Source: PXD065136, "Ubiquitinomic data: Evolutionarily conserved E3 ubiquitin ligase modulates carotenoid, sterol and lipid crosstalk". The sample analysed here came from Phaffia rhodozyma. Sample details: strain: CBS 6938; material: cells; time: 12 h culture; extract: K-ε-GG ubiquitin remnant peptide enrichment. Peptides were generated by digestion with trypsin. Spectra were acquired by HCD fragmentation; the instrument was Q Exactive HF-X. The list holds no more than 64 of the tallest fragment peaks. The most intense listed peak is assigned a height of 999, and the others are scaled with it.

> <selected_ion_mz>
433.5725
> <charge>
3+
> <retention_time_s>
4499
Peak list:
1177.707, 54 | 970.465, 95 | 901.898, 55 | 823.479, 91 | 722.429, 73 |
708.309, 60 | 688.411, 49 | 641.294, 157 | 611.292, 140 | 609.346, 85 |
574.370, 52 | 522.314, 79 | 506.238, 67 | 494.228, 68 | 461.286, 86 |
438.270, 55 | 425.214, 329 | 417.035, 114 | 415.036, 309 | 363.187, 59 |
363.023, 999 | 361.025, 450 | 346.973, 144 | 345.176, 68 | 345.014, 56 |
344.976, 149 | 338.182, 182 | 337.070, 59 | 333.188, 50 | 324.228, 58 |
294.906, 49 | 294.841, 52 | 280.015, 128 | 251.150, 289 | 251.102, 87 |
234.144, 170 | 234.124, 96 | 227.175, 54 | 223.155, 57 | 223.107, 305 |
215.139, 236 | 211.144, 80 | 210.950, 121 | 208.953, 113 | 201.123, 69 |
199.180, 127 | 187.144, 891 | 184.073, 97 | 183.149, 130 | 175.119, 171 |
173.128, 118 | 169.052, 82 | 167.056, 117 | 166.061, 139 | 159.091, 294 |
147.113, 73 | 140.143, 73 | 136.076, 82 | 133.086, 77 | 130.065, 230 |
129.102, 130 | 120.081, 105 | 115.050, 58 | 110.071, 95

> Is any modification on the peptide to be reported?
None.

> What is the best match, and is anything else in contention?
IHPILNWSYR (99%)

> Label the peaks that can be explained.
175.12 y_1, 338.18 y_2, 425.21 y_3, 611.29 y_4, 251.15 b_2, 461.29 b_4, 574.37 b_5, 688.41 b_6, 708.31 y_5-NH3, 223.16 a_2, 324.23 internal PIL, 438.27 internal PILN, 110.07 H immonium, 136.08 Y immonium, 159.09 W immonium
Likely co-fragmented peptide: SYILTLSPHLR [z=3] - 251.10 b_2, 522.31 y_4, 609.35 y_5, 722.43 y_6, 823.48 y_7